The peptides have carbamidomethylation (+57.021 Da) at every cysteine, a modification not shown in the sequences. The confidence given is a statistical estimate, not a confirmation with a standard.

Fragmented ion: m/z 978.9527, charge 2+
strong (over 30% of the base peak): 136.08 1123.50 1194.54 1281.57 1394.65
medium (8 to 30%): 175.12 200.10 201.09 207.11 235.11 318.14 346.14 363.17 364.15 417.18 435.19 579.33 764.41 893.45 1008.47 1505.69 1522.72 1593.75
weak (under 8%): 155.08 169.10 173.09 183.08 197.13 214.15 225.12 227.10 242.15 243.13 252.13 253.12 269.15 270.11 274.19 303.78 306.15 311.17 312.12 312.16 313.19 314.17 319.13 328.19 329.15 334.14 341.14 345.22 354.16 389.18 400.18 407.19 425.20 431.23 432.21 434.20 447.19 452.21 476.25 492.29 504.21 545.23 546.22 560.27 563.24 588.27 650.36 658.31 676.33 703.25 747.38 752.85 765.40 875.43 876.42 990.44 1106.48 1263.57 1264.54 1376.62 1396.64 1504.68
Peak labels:
ion	m/z
y_1	175.12
y_2	274.19
y_3	345.22
y_4	492.29
y_5	579.33
y_6	650.36
y_7	764.41
y_8	893.45
y_9	1008.47
y_10	1123.50
y_11	1194.54
y_12	1281.57
y_13	1394.65
y_14	1522.72
y_15	1593.75
b_2	201.09
b_3	364.15
b_4	435.19
b_5	563.24
b_6	676.33
y_3-NH3	328.19
y_7-NH3	747.38
y_8-H2O	875.43
y_8-NH3	876.42
y_10-NH3	1106.48
y_12-H2O	1263.57
y_12-NH3	1264.54
y_14-NH3	1505.69
y_14-H2O++	752.85
b_2-H2O	183.08
b_3-H2O	346.14
b_4-H2O	417.18
b_5-H2O	545.23
b_5-NH3	546.22
b_6-H2O	658.31
a_2	173.09
a_4	407.19
int. AQ	200.10
int. AY-CO	207.11
int. QL-CO	214.15
int. AY	235.11
int. QL	242.15
int. AYA	306.15
int. AQL	313.19
int. YAQ	363.17
int. AYAQ	434.20
int. YAQL	476.25
imm Y	136.08
Peptide: EAYAQLSADDENASFAVR (confidence 0.99)
Chemical formula: C83H125N23O32 | Precursor error: +2.4 ppm | Explained intensity: 90% | Cleavages seen: 16 of 17 | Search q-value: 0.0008 | Protein match: Phosphoenolpyruvate synthase (ppsA, P23538) | Residues: 110-127 | Residues the ladder does not order: E1-A2

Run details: Taxon: Escherichia coli. The proteins were cleaved with trypsin. Fragmented by HCD.